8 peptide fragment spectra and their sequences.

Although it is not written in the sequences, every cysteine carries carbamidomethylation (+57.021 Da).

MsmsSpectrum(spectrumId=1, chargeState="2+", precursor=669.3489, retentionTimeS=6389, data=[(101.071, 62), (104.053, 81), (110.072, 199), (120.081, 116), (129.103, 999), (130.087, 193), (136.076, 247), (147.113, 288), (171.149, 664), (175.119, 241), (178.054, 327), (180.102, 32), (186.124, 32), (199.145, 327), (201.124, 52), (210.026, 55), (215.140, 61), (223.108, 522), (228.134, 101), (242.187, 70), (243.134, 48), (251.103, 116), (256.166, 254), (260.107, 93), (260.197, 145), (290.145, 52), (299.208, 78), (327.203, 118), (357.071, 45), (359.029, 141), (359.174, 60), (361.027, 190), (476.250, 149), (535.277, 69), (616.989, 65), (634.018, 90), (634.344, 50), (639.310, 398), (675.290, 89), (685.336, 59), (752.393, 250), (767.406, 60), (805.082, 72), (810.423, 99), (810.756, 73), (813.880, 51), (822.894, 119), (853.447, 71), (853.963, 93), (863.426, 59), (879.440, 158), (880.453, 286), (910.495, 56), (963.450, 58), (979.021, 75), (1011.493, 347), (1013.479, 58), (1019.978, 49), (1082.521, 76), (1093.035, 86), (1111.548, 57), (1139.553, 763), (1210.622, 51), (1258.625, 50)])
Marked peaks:
y1 175.119
y2 290.145
y4 476.250
y5 639.310
y6 752.393
y7 880.453
y8 1011.493
y10 1139.553
b2 199.145
b3 256.166
b4 327.203
y7-NH3 863.426
a2 171.149
a4 299.208
internal YS-CO 223.108
internal VGA 228.134
internal YS 251.103
internal MQ 260.107
internal VGAM 359.174
imm. Q 101.071
imm. M 104.053
imm. Y 136.076
Peptide call: VVGAMQLYSVDR, 99%
Precursor neutral mass: 1336.683 Da

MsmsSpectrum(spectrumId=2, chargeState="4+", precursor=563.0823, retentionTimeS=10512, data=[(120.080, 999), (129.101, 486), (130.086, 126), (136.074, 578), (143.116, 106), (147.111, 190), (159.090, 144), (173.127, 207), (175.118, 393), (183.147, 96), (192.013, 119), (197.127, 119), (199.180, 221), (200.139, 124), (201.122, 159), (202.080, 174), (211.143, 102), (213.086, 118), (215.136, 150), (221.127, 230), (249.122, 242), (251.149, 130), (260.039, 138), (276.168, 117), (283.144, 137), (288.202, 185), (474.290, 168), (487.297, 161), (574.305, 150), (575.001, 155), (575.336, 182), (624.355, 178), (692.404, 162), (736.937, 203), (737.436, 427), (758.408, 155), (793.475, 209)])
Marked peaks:
y1 175.118
y2 288.202
y4 487.297
y5 624.355
y6 737.436
y8++ 474.290
b6 692.404
Peptide call: LVHLQTLVLNGNPLLHAQLR, 90%
Precursor neutral mass: 2248.300 Da

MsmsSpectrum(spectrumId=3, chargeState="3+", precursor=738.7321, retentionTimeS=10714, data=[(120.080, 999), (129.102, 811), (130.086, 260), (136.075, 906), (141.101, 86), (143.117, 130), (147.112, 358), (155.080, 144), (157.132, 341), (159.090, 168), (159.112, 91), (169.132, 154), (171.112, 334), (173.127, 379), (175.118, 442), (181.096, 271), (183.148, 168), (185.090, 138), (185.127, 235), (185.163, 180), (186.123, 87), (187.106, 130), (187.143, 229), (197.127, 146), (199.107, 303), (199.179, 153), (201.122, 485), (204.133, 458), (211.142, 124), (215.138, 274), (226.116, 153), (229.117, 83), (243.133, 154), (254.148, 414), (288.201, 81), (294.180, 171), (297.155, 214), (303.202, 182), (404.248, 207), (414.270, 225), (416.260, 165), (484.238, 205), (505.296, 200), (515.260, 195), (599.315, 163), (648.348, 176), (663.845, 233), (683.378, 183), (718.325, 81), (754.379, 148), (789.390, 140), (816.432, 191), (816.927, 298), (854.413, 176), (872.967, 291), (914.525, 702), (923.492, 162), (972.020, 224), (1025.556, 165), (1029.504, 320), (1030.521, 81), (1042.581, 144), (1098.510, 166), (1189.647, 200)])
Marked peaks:
y1 147.112
y2 204.133
y3 303.202
y4 404.248
y5 505.296
y9 914.525
y10 1042.581
y11 1189.647
y15++ 816.432
y16++ 872.967
y17++ 923.492
y18++ 972.020
y18+++ 648.348
y1-H2O 129.102
y1-NH3 130.086
y2-H2O 186.123
y2-NH3 187.106
b3-H2O 254.148
internal QPA 297.155
imm. F 120.080
y15++ 13C 816.927
Peptide call: ASLPTLGFTHFQPAQLTTVGK, 99%
Protein match: Adenylosuccinate lyase (ADSL, P30566) | Precursor neutral mass: 2213.174 Da

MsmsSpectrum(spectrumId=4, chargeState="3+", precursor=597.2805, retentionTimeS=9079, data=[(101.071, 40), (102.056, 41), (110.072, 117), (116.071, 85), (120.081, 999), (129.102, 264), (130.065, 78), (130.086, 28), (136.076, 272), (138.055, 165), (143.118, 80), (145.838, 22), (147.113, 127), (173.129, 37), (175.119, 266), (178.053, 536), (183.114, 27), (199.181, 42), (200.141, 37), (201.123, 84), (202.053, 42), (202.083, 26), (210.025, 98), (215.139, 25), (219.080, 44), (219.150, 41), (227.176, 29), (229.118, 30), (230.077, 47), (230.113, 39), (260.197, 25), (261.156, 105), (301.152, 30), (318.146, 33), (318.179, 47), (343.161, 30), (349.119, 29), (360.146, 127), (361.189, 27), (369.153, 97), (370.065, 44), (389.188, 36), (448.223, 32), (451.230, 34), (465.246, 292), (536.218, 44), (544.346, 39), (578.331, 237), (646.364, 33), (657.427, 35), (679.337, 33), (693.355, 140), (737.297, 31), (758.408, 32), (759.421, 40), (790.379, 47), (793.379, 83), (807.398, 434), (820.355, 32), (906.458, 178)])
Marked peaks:
y1 175.119
y3 451.230
y5 679.337
y6 793.379
y7 906.458
b2 219.080
b4 389.188
b5 536.218
b7 737.297
a4 361.189
internal M(+15.99)GI 318.146
internal LND 343.161
internal M(+15.99)NS 349.119
imm. E 102.056
imm. F 120.081
Peptide call: AM(+15.99)GIM(+15.99)NSFLNDIFER, 99%
Precursor neutral mass: 1788.820 Da

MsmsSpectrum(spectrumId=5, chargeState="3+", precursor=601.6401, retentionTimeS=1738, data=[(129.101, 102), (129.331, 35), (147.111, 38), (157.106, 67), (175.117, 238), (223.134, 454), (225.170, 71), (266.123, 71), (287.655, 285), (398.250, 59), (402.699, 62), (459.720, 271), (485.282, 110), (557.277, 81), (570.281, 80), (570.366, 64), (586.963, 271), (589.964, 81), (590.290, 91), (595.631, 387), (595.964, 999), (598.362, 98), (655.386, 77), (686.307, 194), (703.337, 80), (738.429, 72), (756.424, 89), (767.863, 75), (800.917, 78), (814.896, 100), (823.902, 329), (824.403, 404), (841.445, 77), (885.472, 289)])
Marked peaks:
y1 175.117
y3++ 223.134
y4++ 287.655
y5 703.337
y6++ 402.699
y7++ 459.720
y14++ 823.902
b3 398.250
b4 485.282
b5 598.362
b6 655.386
b7 756.424
b8 885.472
b14++ 814.896
y1-H2O 157.106
y4-NH3 557.277
b7-H2O 738.429
a5 570.366
parent-H2O+++ 595.631
parent-NH3+++ 595.964
y14++ 13C 824.403
Peptide call: RLQSIGTENTEENRR, 99%
Precursor neutral mass: 1801.898 Da

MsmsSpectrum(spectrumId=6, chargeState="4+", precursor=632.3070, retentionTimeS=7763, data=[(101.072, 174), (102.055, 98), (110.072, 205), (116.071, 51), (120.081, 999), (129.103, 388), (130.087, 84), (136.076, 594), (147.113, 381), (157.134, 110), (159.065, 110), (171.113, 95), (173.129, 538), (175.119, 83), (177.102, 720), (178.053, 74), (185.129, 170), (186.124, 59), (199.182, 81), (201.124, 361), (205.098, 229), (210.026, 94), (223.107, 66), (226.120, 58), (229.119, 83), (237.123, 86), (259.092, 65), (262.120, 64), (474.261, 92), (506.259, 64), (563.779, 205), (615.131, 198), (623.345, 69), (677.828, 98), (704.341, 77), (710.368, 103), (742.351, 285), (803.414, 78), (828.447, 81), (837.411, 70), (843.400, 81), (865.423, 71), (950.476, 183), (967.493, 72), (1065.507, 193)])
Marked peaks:
y1 147.113
y9++ 506.259
y10++ 563.779
y12++ 677.828
y13++ 742.351
b2 205.098
b3 262.120
b8 843.400
y1-H2O 129.103
y1-NH3 130.087
y9-CH4SO++ 474.261
a2 177.102
internal VT-CO 173.129
internal VT 201.124
internal VE 229.119
internal EE 259.092
imm. E 102.055
imm. H 110.072
imm. F 120.081
imm. Y 136.076
Peptide call: GFGFVTYATVEEVDAAM(+15.99)NARPHK, 90%
Precursor neutral mass: 2525.199 Da

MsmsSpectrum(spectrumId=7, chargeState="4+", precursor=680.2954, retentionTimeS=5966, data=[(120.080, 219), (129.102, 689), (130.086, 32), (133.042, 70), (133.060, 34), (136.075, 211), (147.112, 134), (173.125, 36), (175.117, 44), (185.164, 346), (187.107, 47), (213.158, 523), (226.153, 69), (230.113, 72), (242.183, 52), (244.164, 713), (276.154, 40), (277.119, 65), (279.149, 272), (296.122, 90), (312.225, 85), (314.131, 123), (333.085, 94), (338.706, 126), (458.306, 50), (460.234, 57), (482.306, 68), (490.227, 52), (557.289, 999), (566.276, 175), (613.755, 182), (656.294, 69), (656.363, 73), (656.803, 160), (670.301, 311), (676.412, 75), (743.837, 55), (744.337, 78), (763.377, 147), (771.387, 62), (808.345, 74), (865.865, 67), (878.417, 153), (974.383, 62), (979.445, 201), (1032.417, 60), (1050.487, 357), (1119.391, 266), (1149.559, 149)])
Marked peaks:
y1 147.112
y2 244.164
y3++ 187.107
y4 460.234
y5 557.289
y5++ 279.149
y6 656.363
y7 771.387
b10++ 613.755
b11++ 670.301
b12++ 743.837
b13++ 808.345
b14++ 865.865
b16++ 974.383
y1-H2O 129.102
y1-NH3 130.086
y2-H2O 226.153
internal FE 277.119
internal PSE-H2O 296.122
internal PSE 314.131
internal DCG 333.085
imm. F 120.080
imm. C(cam) 133.042
imm. Y 136.075
b12++ 13C 744.337
Peptide call: YKDSAQRDDM(+15.99)IFEDCGDVPSEPK, 99%
Protein match: Sodium/potassium-transporting ATPase subunit beta-1 (ATP1B1, P05026) | Precursor neutral mass: 2717.152 Da

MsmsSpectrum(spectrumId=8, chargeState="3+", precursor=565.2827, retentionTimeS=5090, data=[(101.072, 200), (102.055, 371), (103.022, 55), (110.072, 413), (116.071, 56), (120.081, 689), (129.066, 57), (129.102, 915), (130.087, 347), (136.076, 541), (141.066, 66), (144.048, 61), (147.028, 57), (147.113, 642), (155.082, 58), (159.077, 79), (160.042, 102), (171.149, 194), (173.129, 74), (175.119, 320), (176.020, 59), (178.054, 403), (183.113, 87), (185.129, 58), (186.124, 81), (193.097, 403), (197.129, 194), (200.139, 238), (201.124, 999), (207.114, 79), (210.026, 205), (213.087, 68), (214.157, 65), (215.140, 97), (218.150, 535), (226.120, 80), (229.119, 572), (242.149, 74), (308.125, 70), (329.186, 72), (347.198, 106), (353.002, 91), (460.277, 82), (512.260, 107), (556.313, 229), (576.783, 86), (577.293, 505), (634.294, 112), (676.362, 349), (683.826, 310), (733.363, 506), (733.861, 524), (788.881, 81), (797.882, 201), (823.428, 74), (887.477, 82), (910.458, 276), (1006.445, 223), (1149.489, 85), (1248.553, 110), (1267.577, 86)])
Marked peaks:
y1 147.113
y2 218.150
y3 347.198
y4 460.277
y8++ 512.260
y9++ 576.783
y10 1267.577
y10++ 634.294
y11++ 683.826
y12++ 733.363
y13++ 797.882
b2 229.119
y1-H2O 129.102
y1-NH3 130.087
y2-H2O 200.139
y3-H2O 329.186
y13-H2O++ 788.881
a2 201.124
imm. E 102.055
imm. Y 136.076
y12++ 13C 733.861
Peptide call: VEVVDEERYDIEAK, 99%
Precursor neutral mass: 1692.826 Da
Another precursor seems to contribute: GYSFVTTAER, 2+, precursor 565.78. Ions: y1 175.119, b3 308.125, y5 577.293, y6 676.362, y7 823.428

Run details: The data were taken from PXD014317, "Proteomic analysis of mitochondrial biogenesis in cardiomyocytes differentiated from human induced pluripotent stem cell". The study's record names Homo sapiens and Mus musculus. The protease here was trypsin. The data come from Q Exactive.